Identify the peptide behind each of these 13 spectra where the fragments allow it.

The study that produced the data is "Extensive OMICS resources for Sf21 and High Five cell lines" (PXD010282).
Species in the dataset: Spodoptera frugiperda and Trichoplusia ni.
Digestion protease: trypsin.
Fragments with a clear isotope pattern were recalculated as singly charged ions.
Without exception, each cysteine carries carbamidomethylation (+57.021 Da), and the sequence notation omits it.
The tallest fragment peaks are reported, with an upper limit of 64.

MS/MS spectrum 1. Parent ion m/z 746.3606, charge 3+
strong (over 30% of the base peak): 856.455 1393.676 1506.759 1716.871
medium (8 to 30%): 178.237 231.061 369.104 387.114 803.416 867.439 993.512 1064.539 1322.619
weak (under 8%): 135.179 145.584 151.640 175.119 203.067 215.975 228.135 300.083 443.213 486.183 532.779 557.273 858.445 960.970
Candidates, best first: no peptide assigned
Observed mass: 2236.060 Da

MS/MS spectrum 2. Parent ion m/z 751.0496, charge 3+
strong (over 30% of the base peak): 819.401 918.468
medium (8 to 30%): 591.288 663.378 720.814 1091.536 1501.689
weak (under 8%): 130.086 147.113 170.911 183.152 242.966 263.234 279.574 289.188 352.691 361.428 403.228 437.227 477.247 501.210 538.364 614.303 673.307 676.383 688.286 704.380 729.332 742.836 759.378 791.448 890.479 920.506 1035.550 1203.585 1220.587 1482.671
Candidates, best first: no reliable match
Observed mass: 2250.127 Da

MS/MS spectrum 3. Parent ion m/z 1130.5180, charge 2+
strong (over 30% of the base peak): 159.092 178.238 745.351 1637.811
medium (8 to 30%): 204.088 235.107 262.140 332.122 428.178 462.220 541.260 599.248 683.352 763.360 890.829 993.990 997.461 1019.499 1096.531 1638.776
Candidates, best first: unidentified
Observed mass: 2259.021 Da

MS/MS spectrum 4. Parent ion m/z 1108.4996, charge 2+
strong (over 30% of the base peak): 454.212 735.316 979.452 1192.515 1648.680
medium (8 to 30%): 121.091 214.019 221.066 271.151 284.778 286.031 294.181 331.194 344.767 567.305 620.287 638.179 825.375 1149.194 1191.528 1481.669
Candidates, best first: not identified
Observed mass: 2214.985 Da

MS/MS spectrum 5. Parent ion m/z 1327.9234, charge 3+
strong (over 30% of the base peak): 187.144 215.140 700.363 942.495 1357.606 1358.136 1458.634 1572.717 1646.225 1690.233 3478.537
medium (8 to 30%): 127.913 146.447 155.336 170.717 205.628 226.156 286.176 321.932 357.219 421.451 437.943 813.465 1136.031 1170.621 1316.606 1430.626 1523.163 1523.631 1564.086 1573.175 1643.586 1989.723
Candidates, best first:
  TLAAM(+15.99)TSFVESDGEGAEPKPSVSEDDEEDELPARDEL (60%)
Observed mass: 3980.748 Da
Explained peaks:
700.363,y6
942.495,y8
1430.626,y12
3478.537,y32
215.140,b2
286.176,b3
357.219,b4
1690.233,b32^2
187.144,a2
226.156,PK internal

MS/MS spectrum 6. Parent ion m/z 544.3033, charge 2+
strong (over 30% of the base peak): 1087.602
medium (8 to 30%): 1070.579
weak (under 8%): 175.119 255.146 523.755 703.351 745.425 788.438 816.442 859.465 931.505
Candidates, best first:
  RWVSSSLPR (90%)
Matched intensity: 85%
Observed mass: 1086.592 Da
Explained peaks:
175.119,y1
745.425,y7
931.505,y8
703.351,b6
816.442,b7
255.146,y2-NH3
1087.602,precursor

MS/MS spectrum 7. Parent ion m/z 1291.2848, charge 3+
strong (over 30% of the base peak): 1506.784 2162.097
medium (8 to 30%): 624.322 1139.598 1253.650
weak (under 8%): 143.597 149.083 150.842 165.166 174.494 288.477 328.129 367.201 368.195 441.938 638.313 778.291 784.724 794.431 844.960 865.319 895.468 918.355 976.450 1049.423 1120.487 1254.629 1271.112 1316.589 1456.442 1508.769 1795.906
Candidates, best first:
  SGGSGETSDSAIATIGSTMPPTATSTPGVNPFTGLPHSQR (90%)
Matched intensity: 88%
Observed mass: 3870.833 Da
Explained peaks:
624.322,y5
794.431,y7
895.468,y8
1139.598,y10
1253.650,y11
1506.784,y14
1795.906,y17
2162.097,y21
778.291,b9
865.319,b10
1049.423,b12
1120.487,b13
328.129,b5-H2O
918.355,b11-H2O
1316.589,b15-H2O
367.201,PPTA internal
368.195,PGVN internal

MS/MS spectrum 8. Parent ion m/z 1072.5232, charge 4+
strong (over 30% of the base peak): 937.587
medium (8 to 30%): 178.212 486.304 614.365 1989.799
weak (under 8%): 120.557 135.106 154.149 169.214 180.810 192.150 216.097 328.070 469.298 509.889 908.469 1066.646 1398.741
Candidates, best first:
  NTLGNKPM(+15.99)FIDTAVAEKDEQDENNTVDNTEPLIQPTLR (60%)
Observed mass: 4286.064 Da
Explained peaks:
486.304,y4
614.365,y5
937.587,y8
469.298,y8^2
1066.646,y9
216.097,b2

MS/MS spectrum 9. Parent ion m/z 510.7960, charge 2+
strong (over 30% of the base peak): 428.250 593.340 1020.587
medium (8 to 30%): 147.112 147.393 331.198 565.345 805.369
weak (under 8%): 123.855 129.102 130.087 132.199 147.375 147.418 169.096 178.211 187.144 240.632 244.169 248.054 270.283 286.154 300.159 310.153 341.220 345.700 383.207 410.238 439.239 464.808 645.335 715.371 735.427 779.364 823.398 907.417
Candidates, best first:
  REPPLPPSK (95%)
Matched intensity: 76%
Observed mass: 1019.577 Da
Explained peaks:
147.112,y1
331.198,y3
428.250,y4
286.154,b2
383.207,b3
240.632,b4^2
593.340,b5
345.700,b6^2
129.102,y1-H2O
130.087,y1-NH3
410.238,y4-H2O
565.345,a5
1020.587,precursor

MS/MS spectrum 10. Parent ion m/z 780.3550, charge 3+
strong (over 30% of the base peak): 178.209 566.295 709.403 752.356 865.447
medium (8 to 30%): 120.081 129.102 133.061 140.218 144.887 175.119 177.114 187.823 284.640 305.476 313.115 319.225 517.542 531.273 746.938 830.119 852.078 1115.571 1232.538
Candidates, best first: unassigned
Observed mass: 2338.043 Da

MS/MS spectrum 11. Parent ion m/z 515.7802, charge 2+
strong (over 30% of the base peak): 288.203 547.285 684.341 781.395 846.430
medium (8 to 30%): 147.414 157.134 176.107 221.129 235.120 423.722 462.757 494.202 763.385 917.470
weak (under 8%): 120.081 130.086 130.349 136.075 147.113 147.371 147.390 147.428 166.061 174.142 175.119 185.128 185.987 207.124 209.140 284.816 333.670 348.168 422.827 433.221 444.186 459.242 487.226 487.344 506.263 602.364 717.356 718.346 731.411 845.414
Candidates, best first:
  LADEDALRK (90%)
Matched intensity: 19%
Observed mass: 1029.546 Da
Explained peaks:
147.113,y1
487.344,y4
602.364,y5
731.411,y6
846.430,y7
423.722,y7^2
917.470,y8
459.242,y8^2
185.128,b2
130.086,y1-NH3
157.134,a2

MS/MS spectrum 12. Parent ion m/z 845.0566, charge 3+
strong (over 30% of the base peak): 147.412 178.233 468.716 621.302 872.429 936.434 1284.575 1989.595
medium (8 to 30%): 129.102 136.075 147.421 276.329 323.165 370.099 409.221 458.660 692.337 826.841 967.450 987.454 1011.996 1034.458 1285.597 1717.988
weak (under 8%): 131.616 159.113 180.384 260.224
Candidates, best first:
  KPSAGFYDTSTEVVDPM(+15.99)APDFSR (65%)
  KPASGFYDTSTEVVDPM(+15.99)APDFSR (25%)
Different peptides fit this precursor.
Observed mass: 2532.148 Da
Explained peaks (first sequence):
409.221,y3
621.302,y5
692.337,y6
936.434,y8
468.716,y8^2
967.450,b9
1284.575,b12
872.429,y8-CH4SO
987.454,y9-CH4SO
136.075,immonium Y

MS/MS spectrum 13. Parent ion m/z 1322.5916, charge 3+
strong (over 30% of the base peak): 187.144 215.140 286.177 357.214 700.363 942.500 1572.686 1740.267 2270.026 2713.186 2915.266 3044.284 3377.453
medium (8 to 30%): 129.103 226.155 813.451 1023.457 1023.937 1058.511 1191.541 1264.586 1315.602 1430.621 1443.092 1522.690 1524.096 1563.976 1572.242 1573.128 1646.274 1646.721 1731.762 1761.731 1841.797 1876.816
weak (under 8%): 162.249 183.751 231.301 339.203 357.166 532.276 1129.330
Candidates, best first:
  TLAAMTSFVESDGEGAEPKPSVSEDDEEDELPARDEL (90%)
Matched intensity: 73%
Observed mass: 3964.753 Da
Explained peaks:
532.276,y4
700.363,y6
813.451,y7
942.500,y8
1315.602,y11
1430.621,y12
1761.731,y15
2270.026,y20
2713.186,y25
2915.266,y27
3044.284,y28
3377.453,y31
215.140,b2
286.177,b3
357.214,b4
1191.541,y21-NH3^2
339.203,b4-H2O
187.144,a2
226.155,PK internal